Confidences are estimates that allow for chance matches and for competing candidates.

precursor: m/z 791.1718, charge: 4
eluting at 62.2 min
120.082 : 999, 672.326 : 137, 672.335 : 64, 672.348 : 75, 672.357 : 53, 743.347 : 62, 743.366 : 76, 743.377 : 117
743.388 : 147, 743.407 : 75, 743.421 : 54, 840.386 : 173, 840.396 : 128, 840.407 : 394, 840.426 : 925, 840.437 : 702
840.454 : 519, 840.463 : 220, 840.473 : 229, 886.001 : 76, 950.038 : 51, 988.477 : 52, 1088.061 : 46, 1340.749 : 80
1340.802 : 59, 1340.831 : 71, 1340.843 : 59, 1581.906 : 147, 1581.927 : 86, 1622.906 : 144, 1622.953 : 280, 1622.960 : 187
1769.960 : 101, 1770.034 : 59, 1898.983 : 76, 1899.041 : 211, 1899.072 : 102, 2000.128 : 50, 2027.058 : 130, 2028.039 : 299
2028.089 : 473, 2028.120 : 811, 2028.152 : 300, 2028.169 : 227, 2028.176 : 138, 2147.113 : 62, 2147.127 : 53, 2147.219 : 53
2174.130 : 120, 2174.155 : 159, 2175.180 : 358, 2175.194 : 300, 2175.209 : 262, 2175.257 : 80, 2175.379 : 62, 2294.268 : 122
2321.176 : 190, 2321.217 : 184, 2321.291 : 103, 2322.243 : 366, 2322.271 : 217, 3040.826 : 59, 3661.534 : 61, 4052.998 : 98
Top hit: LIIAVLHRPVNNPGQFEEFFPAGSQRPQ (90%)
Calculated mass: 3160.6570 Da | Mass error: +0.3 ppm | Intensity explained: 31% | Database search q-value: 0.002 | Precursor neutral mass: 3160.658 Da | Cleavage: one end was not made by the enzyme | Order taken from the database: L1-N12, P13-Q15, G23-Q28
Ion assignments: 120.082 (Imm-F), 672.348 (y6), 743.377 (y7), 840.437 (y8), 950.038 (b17++), 1340.802 (b12), 1622.953 (b15), 1770.034 (b16), 1899.072 (b17), 2000.128 (a18), 2028.089 (b18), 2175.180 (b19), 2294.268 (a20), 2322.243 (b20)

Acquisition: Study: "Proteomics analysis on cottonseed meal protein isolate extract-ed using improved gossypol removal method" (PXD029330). The analysed material came from Gossypium hirsutum. The study developed an alkaline extraction with an acidified ethanol gossypol-removal step to make a cottonseed meal protein isolate fit for human food. Label-free shotgun proteomics compared the isolate before and after gossypol removal, with three biological replicates each. Digestibility fractions from an in vitro pepsin and trypsin/chymotrypsin assay were also profiled. Recorded for this sample: material: cottonseed meal protein isolate; treatment: gossypol removal (phosphoric acid in ethanol). Digestion was done with trypsin. Spectra from TripleTOF 6600.